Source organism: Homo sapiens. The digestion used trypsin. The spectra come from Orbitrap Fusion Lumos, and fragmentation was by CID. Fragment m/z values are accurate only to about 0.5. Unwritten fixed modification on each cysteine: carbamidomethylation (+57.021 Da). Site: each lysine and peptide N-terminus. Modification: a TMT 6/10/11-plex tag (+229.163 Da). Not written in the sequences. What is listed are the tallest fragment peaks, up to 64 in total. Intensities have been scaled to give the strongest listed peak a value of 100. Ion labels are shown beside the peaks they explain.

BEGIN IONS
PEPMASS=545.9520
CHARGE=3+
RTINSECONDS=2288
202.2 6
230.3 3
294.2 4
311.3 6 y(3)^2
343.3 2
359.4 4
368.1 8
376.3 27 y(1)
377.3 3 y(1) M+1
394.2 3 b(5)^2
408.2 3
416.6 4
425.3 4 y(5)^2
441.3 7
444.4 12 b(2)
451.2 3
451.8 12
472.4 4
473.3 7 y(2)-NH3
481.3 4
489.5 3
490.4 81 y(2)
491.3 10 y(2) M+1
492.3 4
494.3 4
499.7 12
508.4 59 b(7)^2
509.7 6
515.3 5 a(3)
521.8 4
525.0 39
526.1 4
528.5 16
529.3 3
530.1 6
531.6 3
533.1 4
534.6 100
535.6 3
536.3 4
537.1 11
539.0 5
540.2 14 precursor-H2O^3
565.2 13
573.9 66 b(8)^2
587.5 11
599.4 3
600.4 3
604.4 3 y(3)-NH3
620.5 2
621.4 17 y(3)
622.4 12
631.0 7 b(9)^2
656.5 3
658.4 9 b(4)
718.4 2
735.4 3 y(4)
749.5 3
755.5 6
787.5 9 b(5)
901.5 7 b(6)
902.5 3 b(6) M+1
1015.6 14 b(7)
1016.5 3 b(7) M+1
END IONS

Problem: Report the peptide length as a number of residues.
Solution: The peptide has 10 residues.

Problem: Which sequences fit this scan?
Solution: DVVDENNMNK [99%]